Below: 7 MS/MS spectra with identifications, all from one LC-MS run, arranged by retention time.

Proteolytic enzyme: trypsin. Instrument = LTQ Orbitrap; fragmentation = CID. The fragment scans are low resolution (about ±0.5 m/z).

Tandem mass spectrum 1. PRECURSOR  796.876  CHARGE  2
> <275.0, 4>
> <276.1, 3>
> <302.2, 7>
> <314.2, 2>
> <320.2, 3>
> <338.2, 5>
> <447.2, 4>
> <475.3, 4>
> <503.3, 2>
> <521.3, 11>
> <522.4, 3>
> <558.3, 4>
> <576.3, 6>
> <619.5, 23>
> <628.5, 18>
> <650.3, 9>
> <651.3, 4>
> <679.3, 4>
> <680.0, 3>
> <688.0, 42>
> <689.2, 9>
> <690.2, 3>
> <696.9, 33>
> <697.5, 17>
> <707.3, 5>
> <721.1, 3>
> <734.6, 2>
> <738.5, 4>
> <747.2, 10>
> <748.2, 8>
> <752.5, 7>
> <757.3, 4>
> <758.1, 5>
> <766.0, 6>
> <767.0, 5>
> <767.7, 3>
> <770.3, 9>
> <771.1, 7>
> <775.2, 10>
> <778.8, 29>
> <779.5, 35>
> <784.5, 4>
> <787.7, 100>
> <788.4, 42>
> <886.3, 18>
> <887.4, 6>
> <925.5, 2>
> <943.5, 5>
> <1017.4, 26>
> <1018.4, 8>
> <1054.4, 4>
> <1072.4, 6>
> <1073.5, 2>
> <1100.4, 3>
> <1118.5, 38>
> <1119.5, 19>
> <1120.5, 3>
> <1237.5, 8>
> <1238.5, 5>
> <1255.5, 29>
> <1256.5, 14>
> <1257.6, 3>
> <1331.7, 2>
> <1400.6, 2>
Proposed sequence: VTHHTMVHEQMSR
Confidence: confident, 99%
Monoisotopic mass: 1591.7348 Da
Assignments:
ion	m/z
b3-H2O	320.2
b3	338.2
a4	447.2
b4	475.3
y4	521.3
y4 M+1	522.4
b5-H2O	558.3
b5	576.3
y10-H2O(2+)	619.5
y10(2+)	628.5
y5	650.3
y5 M+1	651.3
a6	679.3
y11-H2O(2+)	688.0
y11(2+)	696.9
b6	707.3
y12(2+)	747.2
y6-NH3	770.3
parent-H2O(2+)	787.7
y7	886.3
y7 M+1	887.4
b8-H2O	925.5
b8	943.5
y8	1017.4
y8 M+1	1018.4
b9-H2O	1054.4
b9	1072.4
b9 M+1	1073.5
y9	1118.5
y9 M+1	1119.5
y10-H2O	1237.5
y10	1255.5
y10 M+1	1256.5
b12-H2O	1400.6

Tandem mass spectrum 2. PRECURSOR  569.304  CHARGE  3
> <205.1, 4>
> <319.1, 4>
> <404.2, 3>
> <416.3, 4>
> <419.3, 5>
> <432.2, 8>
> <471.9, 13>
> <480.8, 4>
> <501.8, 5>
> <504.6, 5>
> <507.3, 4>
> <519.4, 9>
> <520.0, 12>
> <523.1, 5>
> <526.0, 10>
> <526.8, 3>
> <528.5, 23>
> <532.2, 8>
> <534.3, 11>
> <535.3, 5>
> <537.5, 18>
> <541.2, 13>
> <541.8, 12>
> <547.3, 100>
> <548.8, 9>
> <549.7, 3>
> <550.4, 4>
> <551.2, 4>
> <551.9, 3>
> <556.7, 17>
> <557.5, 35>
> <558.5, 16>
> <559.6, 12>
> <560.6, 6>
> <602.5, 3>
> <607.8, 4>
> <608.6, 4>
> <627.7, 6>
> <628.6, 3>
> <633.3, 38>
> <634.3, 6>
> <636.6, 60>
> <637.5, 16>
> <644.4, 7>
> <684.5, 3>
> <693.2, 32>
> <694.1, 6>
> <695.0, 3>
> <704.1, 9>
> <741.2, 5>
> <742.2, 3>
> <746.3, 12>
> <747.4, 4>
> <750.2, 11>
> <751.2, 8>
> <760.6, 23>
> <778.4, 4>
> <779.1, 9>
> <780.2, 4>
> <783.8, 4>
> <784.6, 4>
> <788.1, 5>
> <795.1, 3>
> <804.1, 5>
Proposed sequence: VSISKENTTIVDGSGAK
Confidence: confident, 99%
Monoisotopic mass: 1704.8894 Da
Assignments:
ion	m/z
y5	419.3
b9-H2O(2+)	471.9
b9(2+)	480.8
b10-H2O(2+)	528.5
y11(2+)	532.2
y6	534.3
y6 M+1	535.3
b10(2+)	537.5
y7	633.3
y7 M+1	634.3
y14(2+)	704.1
y8	746.3
y8 M+1	747.4
y15(2+)	760.6
y16(2+)	804.1

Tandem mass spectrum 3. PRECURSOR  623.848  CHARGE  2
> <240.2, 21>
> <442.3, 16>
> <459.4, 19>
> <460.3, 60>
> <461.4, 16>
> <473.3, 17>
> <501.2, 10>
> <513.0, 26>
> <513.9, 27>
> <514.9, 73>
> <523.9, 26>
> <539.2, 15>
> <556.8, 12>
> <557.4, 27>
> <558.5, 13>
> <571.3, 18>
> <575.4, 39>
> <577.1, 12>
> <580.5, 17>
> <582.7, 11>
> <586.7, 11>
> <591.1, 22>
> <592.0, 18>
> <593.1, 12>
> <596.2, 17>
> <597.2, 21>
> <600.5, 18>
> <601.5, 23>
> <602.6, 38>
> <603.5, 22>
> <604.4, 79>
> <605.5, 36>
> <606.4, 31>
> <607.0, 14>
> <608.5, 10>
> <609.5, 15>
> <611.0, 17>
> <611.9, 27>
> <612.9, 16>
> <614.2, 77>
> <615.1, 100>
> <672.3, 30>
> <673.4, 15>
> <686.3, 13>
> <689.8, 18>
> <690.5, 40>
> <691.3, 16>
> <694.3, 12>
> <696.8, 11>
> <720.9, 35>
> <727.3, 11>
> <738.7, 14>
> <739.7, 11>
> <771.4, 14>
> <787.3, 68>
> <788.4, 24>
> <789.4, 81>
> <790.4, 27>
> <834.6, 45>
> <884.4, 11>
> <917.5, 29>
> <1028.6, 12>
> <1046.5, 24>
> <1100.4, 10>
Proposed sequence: SIEKVDDLTVK
Confidence: confident, 99%
Monoisotopic mass: 1245.6816 Da
Assignments:
ion	m/z
y8(2+)	459.4
y4	460.3
y4 M+1	461.4
y9(2+)	523.9
b5-H2O	539.2
b5	557.4
b5 M+1	558.5
y5	575.4
y10(2+)	580.5
parent-H2O(2+)	615.1
b6	672.3
b6 M+1	673.4
y6	690.5
y6 M+1	691.3
y7-H2O	771.4
b7	787.3
b7 M+1	788.4
y7	789.4
y7 M+1	790.4
y8	917.5
y9-H2O	1028.6
y9	1046.5

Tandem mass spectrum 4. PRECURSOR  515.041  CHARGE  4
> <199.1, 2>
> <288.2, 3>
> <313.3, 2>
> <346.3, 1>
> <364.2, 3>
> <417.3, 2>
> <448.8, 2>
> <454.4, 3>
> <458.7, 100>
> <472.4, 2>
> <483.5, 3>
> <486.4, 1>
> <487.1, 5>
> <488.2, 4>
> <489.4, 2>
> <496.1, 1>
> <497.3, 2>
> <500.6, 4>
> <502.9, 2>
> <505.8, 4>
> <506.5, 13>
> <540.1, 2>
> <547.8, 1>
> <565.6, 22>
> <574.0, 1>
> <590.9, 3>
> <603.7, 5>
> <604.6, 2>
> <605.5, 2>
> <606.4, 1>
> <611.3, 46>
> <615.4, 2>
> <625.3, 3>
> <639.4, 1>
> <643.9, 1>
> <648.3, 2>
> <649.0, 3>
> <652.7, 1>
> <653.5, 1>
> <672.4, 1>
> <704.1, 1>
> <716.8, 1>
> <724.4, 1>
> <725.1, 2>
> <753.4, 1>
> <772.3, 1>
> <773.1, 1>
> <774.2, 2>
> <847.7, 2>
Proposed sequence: LIHFVPRDNIVQHAELR
Confidence: confident, 99%
Monoisotopic mass: 2056.1330 Da
Assignments:
ion	m/z
y2	288.2
y5(2+)	313.3
b3	364.2
y3	417.3
y14(3+)	565.6
y15(3+)	611.3
y5	625.3

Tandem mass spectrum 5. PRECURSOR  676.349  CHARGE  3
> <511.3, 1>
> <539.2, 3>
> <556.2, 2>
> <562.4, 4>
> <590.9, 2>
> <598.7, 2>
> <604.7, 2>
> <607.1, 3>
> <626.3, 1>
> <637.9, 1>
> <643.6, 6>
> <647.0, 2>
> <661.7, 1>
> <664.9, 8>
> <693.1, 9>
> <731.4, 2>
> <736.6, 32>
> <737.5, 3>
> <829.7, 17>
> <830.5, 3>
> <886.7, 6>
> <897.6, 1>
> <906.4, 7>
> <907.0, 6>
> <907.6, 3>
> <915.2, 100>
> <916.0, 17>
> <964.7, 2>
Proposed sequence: VVGNWSGDATLAEVERAPR
Confidence: fairly confident, 90%
Monoisotopic mass: 2026.0232 Da
Assignments:
ion	m/z
y11(2+)	607.1
b6	643.6
y13(2+)	693.1
y14(2+)	736.6
y15(2+)	829.7
y17(2+)	915.2
y18(2+)	964.7

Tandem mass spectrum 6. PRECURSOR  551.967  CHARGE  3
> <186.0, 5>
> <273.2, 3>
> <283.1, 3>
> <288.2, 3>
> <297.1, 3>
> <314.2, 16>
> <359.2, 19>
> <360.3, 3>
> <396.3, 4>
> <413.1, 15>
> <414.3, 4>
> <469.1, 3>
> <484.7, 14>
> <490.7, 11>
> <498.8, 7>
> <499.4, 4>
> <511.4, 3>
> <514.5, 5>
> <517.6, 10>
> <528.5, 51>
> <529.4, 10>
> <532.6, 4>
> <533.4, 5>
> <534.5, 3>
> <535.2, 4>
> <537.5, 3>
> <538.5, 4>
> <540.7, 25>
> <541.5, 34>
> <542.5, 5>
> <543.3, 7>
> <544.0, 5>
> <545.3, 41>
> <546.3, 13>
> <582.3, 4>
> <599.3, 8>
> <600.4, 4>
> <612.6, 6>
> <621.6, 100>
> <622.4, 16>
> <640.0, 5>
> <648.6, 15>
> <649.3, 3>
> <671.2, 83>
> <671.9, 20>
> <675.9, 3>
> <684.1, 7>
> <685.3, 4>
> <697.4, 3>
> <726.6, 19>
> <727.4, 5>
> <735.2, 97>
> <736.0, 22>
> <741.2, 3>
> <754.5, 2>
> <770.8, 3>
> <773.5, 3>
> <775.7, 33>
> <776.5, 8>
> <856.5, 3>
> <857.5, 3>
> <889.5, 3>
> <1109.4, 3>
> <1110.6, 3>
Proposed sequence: NAQVWPGKDLWALR
Confidence: confident, 99%
Monoisotopic mass: 1652.8787 Da
Assignments:
ion	m/z
b2	186.0
y4(2+)	273.2
y2	288.2
b3-NH3	297.1
b3	314.2
y3	359.2
y3 M+1	360.3
b4	413.1
b4 M+1	414.3
y12(3+) or b9-NH3(2+)	490.7
b9(2+)	498.8
y9(2+)	528.5
y4	545.3
y4 M+1	546.3
b5-NH3	582.3
b5	599.3
b5 M+1	600.4
y10(2+)	621.6
b11(2+)	648.6
y11(2+)	671.2
b12(2+)	684.1
y12(2+)	735.2
y6	773.5

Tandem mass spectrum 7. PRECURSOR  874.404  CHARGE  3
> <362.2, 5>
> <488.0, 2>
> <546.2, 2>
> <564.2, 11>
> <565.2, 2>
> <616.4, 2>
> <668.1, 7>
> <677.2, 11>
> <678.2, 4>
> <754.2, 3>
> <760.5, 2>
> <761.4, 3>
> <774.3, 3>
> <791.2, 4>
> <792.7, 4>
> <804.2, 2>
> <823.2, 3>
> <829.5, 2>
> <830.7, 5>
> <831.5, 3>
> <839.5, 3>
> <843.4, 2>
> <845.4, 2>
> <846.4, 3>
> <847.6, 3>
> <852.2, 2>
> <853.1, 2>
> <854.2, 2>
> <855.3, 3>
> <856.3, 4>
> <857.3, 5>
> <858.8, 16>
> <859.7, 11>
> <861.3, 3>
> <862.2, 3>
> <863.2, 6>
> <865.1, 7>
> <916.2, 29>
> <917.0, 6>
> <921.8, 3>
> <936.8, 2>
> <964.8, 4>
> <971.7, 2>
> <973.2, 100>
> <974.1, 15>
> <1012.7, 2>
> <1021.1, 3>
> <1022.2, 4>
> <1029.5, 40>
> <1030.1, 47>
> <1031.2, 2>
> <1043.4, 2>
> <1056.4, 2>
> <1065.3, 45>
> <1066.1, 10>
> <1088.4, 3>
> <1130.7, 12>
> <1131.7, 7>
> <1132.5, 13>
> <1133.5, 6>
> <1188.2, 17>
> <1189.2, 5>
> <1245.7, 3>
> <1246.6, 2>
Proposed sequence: DMDMAINNPVWGLYDAPWKNDR
Confidence: fairly confident, 90%
Monoisotopic mass: 2620.1839 Da
Assignments:
ion	m/z
b3	362.2
b5-H2O	546.2
b5	564.2
b5 M+1	565.2
b6	677.2
b6 M+1	678.2
b7-NH3	774.3
b7	791.2
y14(2+)	858.8
y15(2+)	916.2
y16(2+)	973.2
y17(2+)	1029.5
y18(2+)	1065.3
y19(2+)	1130.7
y20(2+)	1188.2